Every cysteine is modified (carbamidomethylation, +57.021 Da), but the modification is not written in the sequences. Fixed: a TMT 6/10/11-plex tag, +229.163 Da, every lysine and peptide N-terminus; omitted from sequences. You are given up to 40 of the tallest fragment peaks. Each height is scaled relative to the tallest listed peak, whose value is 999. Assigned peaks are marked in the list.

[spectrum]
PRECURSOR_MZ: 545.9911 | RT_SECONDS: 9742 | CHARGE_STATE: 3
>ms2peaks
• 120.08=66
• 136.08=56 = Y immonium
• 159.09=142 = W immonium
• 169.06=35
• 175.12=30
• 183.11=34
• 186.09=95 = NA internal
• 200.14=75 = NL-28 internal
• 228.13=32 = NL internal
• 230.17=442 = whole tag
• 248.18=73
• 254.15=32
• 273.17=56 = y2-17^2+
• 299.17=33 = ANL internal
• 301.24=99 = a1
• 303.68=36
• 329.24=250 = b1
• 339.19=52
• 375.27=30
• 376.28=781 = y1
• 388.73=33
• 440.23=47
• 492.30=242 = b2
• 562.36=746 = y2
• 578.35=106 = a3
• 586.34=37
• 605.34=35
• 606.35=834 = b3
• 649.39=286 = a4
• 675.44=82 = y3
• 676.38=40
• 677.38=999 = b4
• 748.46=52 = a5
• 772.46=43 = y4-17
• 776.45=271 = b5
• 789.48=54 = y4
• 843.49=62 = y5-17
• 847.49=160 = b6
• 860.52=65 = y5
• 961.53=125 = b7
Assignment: VYNAVANLWK, high, 99%
Elemental formula: C72[13C]8H124N16[15N]2O18
Calculated monoisotopic mass: 1634.9550 Da
Mass error: -2.2 ppm
Cleavages seen: 9 of 9
Species: Homo sapiens

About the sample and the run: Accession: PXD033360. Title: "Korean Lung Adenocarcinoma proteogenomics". In terms of species, the sample is from Homo sapiens. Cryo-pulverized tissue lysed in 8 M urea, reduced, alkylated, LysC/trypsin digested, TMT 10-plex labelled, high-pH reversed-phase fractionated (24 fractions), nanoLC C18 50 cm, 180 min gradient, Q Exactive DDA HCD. Experimental condition: material: lung tissue; clinical group: never-smoker lung adenocarcinoma without EGFR or ALK alteration; extract: tryptic peptides, high-pH reversed-phase fraction, global proteome; fraction: 4. Enzymatic digestion was performed using trypsin. Precursors were fragmented using HCD; instrument: Q Exactive.